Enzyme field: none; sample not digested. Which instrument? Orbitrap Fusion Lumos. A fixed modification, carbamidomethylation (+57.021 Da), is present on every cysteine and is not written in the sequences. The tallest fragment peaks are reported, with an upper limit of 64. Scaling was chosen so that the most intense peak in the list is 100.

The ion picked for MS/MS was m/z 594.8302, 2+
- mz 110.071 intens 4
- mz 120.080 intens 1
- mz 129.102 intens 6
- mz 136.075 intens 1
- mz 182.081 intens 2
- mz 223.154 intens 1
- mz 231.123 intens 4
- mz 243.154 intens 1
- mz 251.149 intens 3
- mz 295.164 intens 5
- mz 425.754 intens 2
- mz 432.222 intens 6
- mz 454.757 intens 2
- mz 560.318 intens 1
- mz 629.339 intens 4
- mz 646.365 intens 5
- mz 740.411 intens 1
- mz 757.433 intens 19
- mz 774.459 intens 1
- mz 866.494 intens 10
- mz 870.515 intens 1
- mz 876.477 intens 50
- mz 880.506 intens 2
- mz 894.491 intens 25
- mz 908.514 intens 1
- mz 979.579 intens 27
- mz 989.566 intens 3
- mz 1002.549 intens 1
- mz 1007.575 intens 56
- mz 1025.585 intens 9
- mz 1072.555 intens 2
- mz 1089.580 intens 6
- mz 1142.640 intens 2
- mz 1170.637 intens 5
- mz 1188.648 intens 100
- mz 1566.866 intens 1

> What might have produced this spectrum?
1) VPRFEKHLY - firm

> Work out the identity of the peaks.
110.071,imm. H
120.080,imm. F
136.075,imm. Y
182.081,y1
223.154,HL-CO internal
251.149,HL internal
295.164,y2
432.222,y3
560.318,y4
629.339,b5
740.411,b6-NH3
757.433,b6
866.494,a7
876.477,b7-H2O
894.491,b7
979.579,a8
989.566,b8-H2O
1007.575,b8
1072.555,y8-NH3
1089.580,y8
1188.648,parent